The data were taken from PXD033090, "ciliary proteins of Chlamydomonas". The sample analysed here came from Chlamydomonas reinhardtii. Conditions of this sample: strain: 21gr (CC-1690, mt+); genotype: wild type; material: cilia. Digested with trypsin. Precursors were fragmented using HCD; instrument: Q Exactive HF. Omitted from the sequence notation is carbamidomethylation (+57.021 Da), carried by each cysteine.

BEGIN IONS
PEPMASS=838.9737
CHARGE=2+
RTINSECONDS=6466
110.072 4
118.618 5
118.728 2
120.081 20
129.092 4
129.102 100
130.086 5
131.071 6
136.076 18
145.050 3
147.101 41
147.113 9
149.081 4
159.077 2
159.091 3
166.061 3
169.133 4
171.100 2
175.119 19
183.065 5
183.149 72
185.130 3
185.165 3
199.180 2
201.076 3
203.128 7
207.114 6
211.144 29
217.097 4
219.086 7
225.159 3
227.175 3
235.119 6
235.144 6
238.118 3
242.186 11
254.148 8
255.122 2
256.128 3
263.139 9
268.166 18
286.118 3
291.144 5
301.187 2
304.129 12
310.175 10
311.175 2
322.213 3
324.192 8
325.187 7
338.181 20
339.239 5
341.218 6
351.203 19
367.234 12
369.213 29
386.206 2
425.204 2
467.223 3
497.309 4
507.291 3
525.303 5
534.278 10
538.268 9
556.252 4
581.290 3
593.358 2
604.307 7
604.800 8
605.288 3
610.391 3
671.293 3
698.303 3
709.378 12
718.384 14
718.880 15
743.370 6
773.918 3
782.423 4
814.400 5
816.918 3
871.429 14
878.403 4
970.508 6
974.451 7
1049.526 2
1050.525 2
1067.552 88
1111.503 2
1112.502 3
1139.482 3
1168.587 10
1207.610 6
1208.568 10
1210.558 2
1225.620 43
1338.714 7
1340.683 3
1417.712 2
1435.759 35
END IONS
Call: LKPIGTPVGAYLEYR 99%
Elemental formula: C79H125N19O21; Precursor mass error: +1.9 ppm; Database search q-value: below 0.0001; Observed mass: 1675.933 Da; Residues the ladder does not order: Y11-L12
Peak assignments: 136.076 [Y immonium] | 175.119 [y1] | 225.159 [b2-NH3] | 238.118 [int. GTP-H2O] | 242.186 [b2] | 254.148 [int. PVG] | 256.128 [int. GTP] | 268.166 [int. PIG] | 322.213 [b3-NH3] | 325.187 [int. PVGA] | 338.181 [y2] | 339.239 [b3] | 369.213 [int. PIGT] | 467.223 [y3] | 534.278 [y9^2+] | 593.358 [b6-NH3] | 604.307 [y11-H2O^2+] | 604.800 [y11-NH3^2+] | 610.391 [b6] | 709.378 [y13-H2O^2+] | 718.384 [y13^2+] | 718.880 [y13^2+ M+1] | 743.370 [y5] | 773.918 [y14-NH3^2+] | 782.423 [y14^2+] | 814.400 [y6] | 871.429 [y7] | 970.508 [y8] | 1049.526 [y9-H2O] | 1050.525 [y9-NH3] | 1067.552 [y9] | 1168.587 [y10] | 1207.610 [y11-H2O] | 1225.620 [y11] | 1338.714 [y12] | 1435.759 [y13]